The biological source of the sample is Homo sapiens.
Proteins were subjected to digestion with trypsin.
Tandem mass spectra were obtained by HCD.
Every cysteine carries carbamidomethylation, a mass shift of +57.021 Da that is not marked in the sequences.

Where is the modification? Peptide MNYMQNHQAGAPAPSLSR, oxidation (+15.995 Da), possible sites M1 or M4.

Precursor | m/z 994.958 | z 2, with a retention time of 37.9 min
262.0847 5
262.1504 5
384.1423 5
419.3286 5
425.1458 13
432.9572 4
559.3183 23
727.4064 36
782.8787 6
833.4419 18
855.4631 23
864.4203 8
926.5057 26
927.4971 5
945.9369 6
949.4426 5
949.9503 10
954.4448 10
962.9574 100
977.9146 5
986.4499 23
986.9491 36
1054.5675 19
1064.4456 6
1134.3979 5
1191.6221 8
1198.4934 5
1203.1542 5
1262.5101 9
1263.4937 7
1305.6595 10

Modification site M1, peptide M[+15.9949]NYMQNHQAGAPAPSLSR. b3 at 425.1458, y15²⁺ at 782.8787 and y16²⁺ at 864.4203 can be matched with the modification on M1, but not with it on M4.

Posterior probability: 99%
Explained peaks:
ion	m/z
b2	262.0847
y2	262.1504
b3	425.1458
y5	559.3183
y7	727.4064
y15²⁺	782.8787
y9	855.4631
y16²⁺	864.4203
y10	926.5057
precursor-CH4SO²⁺	962.9574
precursor-NH3²⁺	986.4499
precursor-NH3²⁺ iso1	986.9491
y11	1054.5675
y12	1191.6221
b11	1262.5101
y13	1305.6595